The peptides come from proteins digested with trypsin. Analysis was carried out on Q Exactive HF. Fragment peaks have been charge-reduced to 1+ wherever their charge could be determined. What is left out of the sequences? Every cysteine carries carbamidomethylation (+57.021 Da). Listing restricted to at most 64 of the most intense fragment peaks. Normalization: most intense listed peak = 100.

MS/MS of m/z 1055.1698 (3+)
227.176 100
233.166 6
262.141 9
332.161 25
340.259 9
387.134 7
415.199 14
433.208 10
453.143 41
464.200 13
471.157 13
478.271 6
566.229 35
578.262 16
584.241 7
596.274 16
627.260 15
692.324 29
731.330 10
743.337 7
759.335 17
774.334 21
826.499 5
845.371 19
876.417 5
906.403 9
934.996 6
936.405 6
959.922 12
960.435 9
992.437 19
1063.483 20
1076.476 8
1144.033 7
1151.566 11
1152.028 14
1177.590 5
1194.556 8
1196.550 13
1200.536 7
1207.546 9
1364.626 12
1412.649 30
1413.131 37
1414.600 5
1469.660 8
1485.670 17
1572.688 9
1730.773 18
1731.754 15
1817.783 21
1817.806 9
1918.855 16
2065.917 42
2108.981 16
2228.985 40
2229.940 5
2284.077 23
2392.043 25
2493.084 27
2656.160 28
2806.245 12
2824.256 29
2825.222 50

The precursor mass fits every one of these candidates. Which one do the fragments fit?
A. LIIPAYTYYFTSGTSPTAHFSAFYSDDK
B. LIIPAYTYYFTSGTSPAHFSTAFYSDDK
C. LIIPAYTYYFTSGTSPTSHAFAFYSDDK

The answer is LIIPAYTYYFTSGTSPTSHAFAFYSDDK, option C. Counting the matched b and y ions gives 21 for A, 21 for B and 23 for C.

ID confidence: high, 99%
Annotated peaks: 262.141 y2 | 464.200 y4 | 627.260 y5 | 774.334 y6 | 845.371 y7 | 992.437 y8 | 1063.483 y9 | 1200.536 y10 | 1485.670 y13 | 743.337 y13++ | 1572.688 y14 | 1730.773 y16 | 1817.806 y17 | 1918.855 y18 | 959.922 y18++ | 2065.917 y19 | 2228.985 y20 | 2392.043 y21 | 2493.084 y22 | 2656.160 y23 | 2824.256 y25 | 227.176 b2 | 340.259 b3 | 2806.245 y25-H2O | 332.161 int PAY | 433.208 int PAYT | 596.274 int PAYTY | 759.335 int PAYTYY